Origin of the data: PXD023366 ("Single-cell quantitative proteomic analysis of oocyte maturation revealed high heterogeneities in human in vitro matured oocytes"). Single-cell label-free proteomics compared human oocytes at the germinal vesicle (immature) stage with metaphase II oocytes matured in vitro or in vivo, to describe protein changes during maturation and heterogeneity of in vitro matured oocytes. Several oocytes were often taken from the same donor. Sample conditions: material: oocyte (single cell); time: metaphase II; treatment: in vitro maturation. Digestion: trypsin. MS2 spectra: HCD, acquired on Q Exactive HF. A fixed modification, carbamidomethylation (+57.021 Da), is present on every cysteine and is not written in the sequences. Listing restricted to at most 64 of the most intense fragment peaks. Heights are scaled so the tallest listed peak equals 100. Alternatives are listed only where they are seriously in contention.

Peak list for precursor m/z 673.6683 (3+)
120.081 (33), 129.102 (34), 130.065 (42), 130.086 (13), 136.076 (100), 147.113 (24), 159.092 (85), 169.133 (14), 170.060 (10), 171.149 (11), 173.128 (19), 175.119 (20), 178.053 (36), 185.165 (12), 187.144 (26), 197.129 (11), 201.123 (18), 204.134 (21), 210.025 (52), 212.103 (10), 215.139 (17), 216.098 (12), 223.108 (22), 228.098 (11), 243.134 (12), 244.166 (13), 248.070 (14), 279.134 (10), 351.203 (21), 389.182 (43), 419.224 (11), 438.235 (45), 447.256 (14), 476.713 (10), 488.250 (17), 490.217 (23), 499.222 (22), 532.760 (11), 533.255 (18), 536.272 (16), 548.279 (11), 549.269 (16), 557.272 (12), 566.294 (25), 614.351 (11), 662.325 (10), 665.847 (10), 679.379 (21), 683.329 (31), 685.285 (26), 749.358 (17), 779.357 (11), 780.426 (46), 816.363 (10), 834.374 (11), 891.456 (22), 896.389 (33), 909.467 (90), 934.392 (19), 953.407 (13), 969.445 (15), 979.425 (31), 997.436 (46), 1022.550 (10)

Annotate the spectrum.
147.113 (y1) | 204.134 (y2) | 351.203 (y3) | 438.235 (y4) | 566.294 (y5) | 679.379 (y6) | 780.426 (y7) | 909.467 (y8) | 1022.550 (y9) | 896.389 (b7) | 997.436 (b8) | 499.222 (b8++) | 129.102 (y1-H2O) | 130.086 (y1-NH3) | 548.279 (y5-H2O) | 549.269 (y5-NH3) | 891.456 (y8-H2O) | 979.425 (b8-H2O) | 490.217 (b8-H2O++) | 223.108 (a2) | 969.445 (a8) | 187.144 (int TI-CO) | 197.129 (int TI-H2O) | 212.103 (int PN) | 215.139 (int TI) | 216.098 (int NT) | 243.134 (int IE) | 120.081 (immonium F) | 136.076 (immonium Y)

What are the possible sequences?
- YSYRDPNTIETLQSFGK (secure, 99%)

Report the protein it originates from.
Presequence protease, mitochondrial (PITRM1, Q5JRX3), residues 921 to 937.

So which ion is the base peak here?
The peak at m/z 136.076 is assigned to immonium Y, which represents the immonium ion of tyrosine.

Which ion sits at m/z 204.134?
The peak at m/z 204.134 is y2: the last 2 residues (GK), charge 1+.